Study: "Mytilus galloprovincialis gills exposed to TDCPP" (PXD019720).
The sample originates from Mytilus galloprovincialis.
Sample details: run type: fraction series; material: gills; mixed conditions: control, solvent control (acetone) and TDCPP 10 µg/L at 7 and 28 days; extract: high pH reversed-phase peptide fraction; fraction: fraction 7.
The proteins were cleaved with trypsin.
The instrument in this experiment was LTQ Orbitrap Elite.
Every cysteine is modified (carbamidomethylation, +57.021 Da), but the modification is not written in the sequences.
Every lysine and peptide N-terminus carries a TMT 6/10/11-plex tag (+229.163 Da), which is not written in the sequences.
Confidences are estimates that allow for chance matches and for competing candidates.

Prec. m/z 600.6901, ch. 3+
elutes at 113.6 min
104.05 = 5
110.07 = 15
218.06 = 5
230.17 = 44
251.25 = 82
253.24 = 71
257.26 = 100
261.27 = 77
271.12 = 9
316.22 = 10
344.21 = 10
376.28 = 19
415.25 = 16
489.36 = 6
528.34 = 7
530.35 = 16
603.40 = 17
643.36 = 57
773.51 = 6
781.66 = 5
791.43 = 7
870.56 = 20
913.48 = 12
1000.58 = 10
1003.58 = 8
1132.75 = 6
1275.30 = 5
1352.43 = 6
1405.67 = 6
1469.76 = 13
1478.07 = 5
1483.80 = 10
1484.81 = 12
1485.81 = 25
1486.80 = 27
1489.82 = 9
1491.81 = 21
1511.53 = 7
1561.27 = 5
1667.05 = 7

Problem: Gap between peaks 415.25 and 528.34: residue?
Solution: The step is 113.09; leucine or isoleucine (L/I) has residue mass 113.08 and matches it.

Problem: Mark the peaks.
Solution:
y1 +K 376.28
y2 +I 489.36
y3 +N 603.40
y5 +GI 773.51
y6 +P 870.56
b1 +N 344.21
b2 +A 415.25
b3 +L 528.34
b4 +D 643.36
b6-NH3 913.48
a1 316.22
M immonium 104.05
cleaved tag 230.17

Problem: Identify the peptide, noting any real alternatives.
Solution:
1. NALDMRPGINIK (99%)

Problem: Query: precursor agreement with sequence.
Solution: A theoretical m/z of 600.6904 puts the error at -0.5 ppm.

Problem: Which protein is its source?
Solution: glutamate synthase (ferredoxin) (MGAL_10B086331, A0A8B6E3G0), residues 1270 to 1281 (other genes whose proteins hold it: 1).